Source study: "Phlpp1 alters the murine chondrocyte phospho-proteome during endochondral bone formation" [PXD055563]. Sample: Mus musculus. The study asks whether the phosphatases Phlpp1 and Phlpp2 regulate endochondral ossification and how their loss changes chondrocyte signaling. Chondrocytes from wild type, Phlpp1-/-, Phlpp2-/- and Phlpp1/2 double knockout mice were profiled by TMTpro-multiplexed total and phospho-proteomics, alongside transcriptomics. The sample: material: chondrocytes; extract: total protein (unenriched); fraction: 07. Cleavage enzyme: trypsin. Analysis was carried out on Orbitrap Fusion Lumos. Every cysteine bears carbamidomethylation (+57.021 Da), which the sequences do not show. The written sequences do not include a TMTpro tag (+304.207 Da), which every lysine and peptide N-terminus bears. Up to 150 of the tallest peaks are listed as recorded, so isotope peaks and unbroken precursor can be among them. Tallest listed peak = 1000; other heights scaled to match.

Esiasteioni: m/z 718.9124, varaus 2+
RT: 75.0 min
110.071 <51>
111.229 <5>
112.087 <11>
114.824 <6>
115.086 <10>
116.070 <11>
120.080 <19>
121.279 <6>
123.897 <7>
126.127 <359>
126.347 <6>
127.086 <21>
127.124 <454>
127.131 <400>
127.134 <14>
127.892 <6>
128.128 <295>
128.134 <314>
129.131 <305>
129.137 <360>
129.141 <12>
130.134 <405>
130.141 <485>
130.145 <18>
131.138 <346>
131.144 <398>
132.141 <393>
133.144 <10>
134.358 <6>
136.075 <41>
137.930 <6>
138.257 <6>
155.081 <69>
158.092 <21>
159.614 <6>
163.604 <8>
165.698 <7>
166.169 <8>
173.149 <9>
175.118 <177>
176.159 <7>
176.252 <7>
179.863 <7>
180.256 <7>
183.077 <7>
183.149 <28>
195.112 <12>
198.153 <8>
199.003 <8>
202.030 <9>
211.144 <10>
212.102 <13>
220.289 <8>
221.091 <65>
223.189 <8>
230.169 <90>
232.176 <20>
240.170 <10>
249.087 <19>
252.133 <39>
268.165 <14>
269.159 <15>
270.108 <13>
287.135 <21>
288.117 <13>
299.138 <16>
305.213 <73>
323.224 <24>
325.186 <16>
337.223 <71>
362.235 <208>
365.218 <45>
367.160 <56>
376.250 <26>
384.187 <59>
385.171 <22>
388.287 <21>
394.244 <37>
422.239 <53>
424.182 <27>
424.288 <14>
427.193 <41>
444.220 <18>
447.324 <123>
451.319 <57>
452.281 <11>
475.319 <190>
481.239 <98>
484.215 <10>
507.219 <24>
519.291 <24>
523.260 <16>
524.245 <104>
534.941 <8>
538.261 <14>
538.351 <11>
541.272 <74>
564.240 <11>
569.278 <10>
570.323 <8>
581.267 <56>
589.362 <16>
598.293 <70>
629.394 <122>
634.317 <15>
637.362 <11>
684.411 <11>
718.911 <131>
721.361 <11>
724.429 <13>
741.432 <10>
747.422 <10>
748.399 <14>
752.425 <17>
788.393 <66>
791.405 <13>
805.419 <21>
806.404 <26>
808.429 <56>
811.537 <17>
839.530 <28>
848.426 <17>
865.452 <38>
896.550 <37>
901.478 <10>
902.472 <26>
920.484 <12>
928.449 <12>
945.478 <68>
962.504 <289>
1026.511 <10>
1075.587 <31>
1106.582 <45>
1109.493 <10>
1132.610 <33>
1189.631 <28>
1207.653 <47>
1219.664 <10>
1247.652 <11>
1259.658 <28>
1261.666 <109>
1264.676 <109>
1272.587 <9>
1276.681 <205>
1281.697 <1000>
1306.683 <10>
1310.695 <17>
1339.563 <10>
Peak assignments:
| m/z | ion |
|---|---|
| 112.087 | R-NH3 immonium |
| 126.127 | tag reporter |
| 127.124 | tag reporter |
| 127.131 | tag reporter |
| 127.134 | tag reporter |
| 128.128 | tag reporter |
| 128.134 | tag reporter |
| 129.131 | tag reporter |
| 129.137 | tag reporter |
| 129.141 | tag reporter |
| 130.134 | tag reporter |
| 130.141 | tag reporter |
| 130.145 | tag reporter |
| 131.138 | tag reporter |
| 131.144 | tag reporter |
| 132.141 | tag reporter |
| 133.144 | tag reporter |
| 158.092 | y1-NH3 |
| 175.118 | y1 |
| 252.133 | int. PGP |
| 268.165 | int. LPG |
| 270.108 | int. PGD |
| 305.213 | cleaved tag |
| 325.186 | int. GPLG |
| 362.235 | b1 |
| 365.218 | int. LPGP |
| 367.160 | int. PPGD |
| 422.239 | int. PGPLG |
| 427.193 | y4-NH3 |
| 444.220 | y4 |
| 447.324 | a2 |
| 475.319 | b2 |
| 519.291 | int. PGPLGP |
| 523.260 | y5-H2O |
| 524.245 | y5-NH3 |
| 541.272 | y5 |
| 581.267 | y6-NH3 |
| 598.293 | y6 |
| 629.394 | b4 |
| 718.911 | precursor 2+ |
| 791.405 | y8-NH3 |
| 808.429 | y8 |
| 811.537 | a6 |
| 839.530 | b6 |
| 848.426 | y9-NH3 |
| 865.452 | y9 |
| 896.550 | b7 |
| 945.478 | y10-NH3 |
| 962.504 | y10 |
| 1075.587 | y11 |
Peptide matches: {"GLPGPLGPPGDR": "confident"}
Monoisotopic mass: 1435.8108 Da | Cleavages seen: 8 of 11 | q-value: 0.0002 | Protein: Collagen, type IX, alpha 3 (Col9a3, A2ACT7) | Protein positions: 231-242 | Neutral mass: 1435.810 Da | Order taken from the database: P5-L6, P9-D11